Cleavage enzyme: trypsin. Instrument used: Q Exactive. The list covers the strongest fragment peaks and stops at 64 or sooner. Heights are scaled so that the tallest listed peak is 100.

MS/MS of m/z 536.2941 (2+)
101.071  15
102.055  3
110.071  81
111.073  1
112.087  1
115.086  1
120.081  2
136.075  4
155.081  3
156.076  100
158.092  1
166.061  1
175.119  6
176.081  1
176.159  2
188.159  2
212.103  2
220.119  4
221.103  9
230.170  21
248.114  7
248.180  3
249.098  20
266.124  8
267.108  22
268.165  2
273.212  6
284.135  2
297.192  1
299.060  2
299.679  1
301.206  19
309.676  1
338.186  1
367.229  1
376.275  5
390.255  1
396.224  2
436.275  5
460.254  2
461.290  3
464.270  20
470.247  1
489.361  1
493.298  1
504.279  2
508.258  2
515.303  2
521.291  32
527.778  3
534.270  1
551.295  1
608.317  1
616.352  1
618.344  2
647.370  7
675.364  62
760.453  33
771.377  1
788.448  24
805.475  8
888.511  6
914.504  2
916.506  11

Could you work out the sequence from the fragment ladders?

Precursor m/z 536.2941 at 2+ works out to 1070.574 Da neutral mass.

y series (read from the C-terminus; start 19.018, water plus a proton):
y1 156.076: +137.058 = H
y2 284.135: +128.059 = Q
y? 551.295: +267.160 = a stretch of undetermined residues
y? 608.317: +57.022 = G
y? 771.377: +163.060 = Y
Mass difference, last y ion to MH+: 300.20 = A with the terminal +229.16

The b series goes from the N-terminus, and its starting value is a proton (1.007):
b1 301.206: +300.199 = A with the terminal +229.16
b2 464.270: +163.064 = Y
b3 521.291: +57.021 = G
b4 618.344: +97.053 = P
b5 675.364: +57.020 = G
b6 788.448: +113.084 = L/I
b7 916.506: +128.058 = Q
How far from the last b ion to MH+ minus water? 137.06 = H

Matched peptide: [+229.1629]-AYGPGLQH. Calculated mass: 1070.571 Da. Telling L from I takes more than these masses.

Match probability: 0.99
Interpreted peaks: {"imm Q": 101.071, "imm H": 110.071, "imm Y": 136.075, "internal GP": 155.081, "y1": 156.076, "internal GPG": 212.103, "whole tag": 230.170, "y2-H2O": 266.124, "y2-NH3": 267.108, "internal PGL": 268.165, "a1": 273.212, "y2": 284.135, "b1": 301.206, "internal PGLQ": 396.224, "a2": 436.275, "b2": 464.270, "a3": 493.298, "b3": 521.291, "parent-NH3²⁺": 527.778, "y5-NH3": 534.270, "y5": 551.295, "y6": 608.317, "b4": 618.344, "a5": 647.370, "b5": 675.364, "a6": 760.453, "y7": 771.377, "b6": 788.448, "a7": 888.511, "b7": 916.506}